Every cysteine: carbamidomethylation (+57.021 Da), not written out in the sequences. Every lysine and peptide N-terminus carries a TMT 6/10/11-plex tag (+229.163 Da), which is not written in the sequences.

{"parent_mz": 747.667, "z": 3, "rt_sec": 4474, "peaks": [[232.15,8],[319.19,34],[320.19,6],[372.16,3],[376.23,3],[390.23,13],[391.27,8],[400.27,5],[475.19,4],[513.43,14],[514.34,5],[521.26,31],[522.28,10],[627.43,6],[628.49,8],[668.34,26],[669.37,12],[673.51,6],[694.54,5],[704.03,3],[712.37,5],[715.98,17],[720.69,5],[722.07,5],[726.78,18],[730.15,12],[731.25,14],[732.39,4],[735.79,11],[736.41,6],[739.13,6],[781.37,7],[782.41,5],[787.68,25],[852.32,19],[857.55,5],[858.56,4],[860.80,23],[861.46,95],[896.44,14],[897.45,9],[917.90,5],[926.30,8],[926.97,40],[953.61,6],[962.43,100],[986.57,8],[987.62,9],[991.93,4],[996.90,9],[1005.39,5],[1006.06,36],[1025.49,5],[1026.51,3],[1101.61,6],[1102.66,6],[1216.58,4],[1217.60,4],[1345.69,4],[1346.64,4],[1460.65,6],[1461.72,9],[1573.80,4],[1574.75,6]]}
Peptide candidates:
  GIINDDEDDEDLM(ox)MASGR	99%
Monoisotopic mass: 2239.9776 Da
Intensity explained: 44%
Cleavages seen: 13 of 17
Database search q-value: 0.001
Species: Homo sapiens
Measured neutral mass: 2239.979 Da
Explained peaks:
m/z 232.15: y(2)
m/z 319.19: y(3)
m/z 390.23: y(4)
m/z 400.27: b(2)
m/z 513.43: b(3) or y(9)++
m/z 521.26: y(5)
m/z 522.28: y(5) isotope
m/z 627.43: b(4)
m/z 628.49: y(11)++
m/z 668.34: y(6)
m/z 669.37: y(6) isotope
m/z 673.51: b(10)++
m/z 731.25: b(11)++
m/z 781.37: y(7)
m/z 787.68: b(12)++
m/z 852.32: b(13)-H2O++ or b(13)-NH3++
m/z 857.55: b(6)
m/z 858.56: b(6) isotope
m/z 860.80: b(13)++
m/z 896.44: y(8)
m/z 897.45: y(8) isotope
m/z 986.57: b(7)
m/z 996.90: b(16)-H2O++ or b(16)-NH3++
m/z 1005.39: b(16)++
m/z 1025.49: y(9)
m/z 1026.51: y(9) isotope
m/z 1101.61: b(8)
m/z 1216.58: b(9)
m/z 1217.60: b(9) isotope
m/z 1345.69: b(10)
m/z 1346.64: b(10) isotope
m/z 1460.65: b(11)
m/z 1573.80: b(12)

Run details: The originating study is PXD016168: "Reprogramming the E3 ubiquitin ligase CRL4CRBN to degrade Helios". Source species: Homo sapiens. The sample: run type: fraction series; strain: Jurkat; material: cells; health: T-cell acute lymphoblastic leukemia cell line; time: 4 hours; tmt channels: vehicle (DMSO) x3, ALV1 1 µM, ALV2 1 µM; fraction: 11. Peptides were produced with trypsin as the protease. MS2 spectra: CID, acquired on Orbitrap Fusion Lumos. Low-resolution MS/MS; allow 0.5 m/z on fragment masses.